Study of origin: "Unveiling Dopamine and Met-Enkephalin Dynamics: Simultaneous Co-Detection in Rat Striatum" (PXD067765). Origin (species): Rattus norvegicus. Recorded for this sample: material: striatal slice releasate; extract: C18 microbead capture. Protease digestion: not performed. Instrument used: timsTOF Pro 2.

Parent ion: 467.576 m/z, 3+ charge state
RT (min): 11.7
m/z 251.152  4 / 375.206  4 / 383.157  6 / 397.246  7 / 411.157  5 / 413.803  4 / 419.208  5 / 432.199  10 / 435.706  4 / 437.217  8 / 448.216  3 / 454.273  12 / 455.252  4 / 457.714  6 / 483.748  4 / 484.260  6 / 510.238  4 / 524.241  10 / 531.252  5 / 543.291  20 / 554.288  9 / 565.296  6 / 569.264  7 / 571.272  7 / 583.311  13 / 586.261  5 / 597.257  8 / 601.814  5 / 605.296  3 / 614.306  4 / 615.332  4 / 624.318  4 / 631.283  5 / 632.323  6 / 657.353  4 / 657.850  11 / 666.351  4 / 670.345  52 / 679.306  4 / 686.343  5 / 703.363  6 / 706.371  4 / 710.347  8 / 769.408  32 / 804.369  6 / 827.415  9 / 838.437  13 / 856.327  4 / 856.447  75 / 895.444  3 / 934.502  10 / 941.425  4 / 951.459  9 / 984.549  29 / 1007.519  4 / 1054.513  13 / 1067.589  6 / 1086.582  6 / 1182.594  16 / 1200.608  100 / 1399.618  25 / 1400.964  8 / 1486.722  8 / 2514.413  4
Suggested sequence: SLDTKSVSEGHLK (high)
PTMs: none
Formula: C59H101N17O22
Theoretical neutral mass: 1399.7307 Da
Share of listed intensity explained: 62%
Bond coverage: 11 of 12
Protein match: Glial fibrillary acidic protein (Gfap, P47819)
Species: Rattus norvegicus
Precursor neutral mass: 1399.706 Da
Order not fixed by the main ion series: L12-K13
Matched peaks:
397.246: y3
454.273: y4
583.311: y5
670.345: y6
769.408: y7
856.447: y8
984.549: y9
543.291: y10++
1200.608: y11
657.353: y12++
632.323: b6
571.272: b11++
565.296: y5-H2O
838.437: y8-H2O
484.260: y9-NH3++
1067.589: y10-H2O
1182.594: y11-H2O
614.306: b6-H2O
251.152: internal HL
411.157: internal SEGH
432.199: internal DTKS
437.217: internal EGHL